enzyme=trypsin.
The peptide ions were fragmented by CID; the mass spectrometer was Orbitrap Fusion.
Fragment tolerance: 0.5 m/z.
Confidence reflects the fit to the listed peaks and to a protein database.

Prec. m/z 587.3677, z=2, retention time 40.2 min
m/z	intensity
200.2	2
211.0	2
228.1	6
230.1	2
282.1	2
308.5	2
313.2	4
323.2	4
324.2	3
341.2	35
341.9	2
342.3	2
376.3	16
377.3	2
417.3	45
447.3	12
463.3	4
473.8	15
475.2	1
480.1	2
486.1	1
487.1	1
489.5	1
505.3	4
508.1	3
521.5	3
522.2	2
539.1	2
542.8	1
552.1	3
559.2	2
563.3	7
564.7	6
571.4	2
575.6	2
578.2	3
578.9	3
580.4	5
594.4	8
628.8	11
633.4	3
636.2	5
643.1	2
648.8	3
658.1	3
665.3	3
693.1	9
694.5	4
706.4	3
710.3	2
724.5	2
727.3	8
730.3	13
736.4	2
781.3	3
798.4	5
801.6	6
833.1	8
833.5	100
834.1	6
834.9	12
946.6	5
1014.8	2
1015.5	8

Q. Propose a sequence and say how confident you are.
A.
1) NLLPAAFAK[+229.1629]: high, 99%

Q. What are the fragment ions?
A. 376.3 y1 +K[+229.1629], 447.3 y2 +A, 594.4 y3 +F, 665.3 y4 +A, 833.5 y6 +PA, 417.3 y6++, 946.6 y7 +L, 473.8 y7++, 228.1 b2 +NL, 341.2 b3 +L, 580.4 b6 +PAA, 727.3 b7 +F, 798.4 b8 +A, 323.2 b3-H2O, 563.3 b6-NH3, 710.3 b7-NH3, 313.2 a3, 377.3 y1 isotope

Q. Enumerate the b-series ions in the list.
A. b2, b3, b6, b7 and b8.

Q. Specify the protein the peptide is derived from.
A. Glutamate/gamma-aminobutyrate antiporter (gadC, P58229), residues 323 to 331.

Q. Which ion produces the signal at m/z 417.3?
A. m/z 417.3, ion y6++, the last 6 residues (PAAFAK), charge 2+.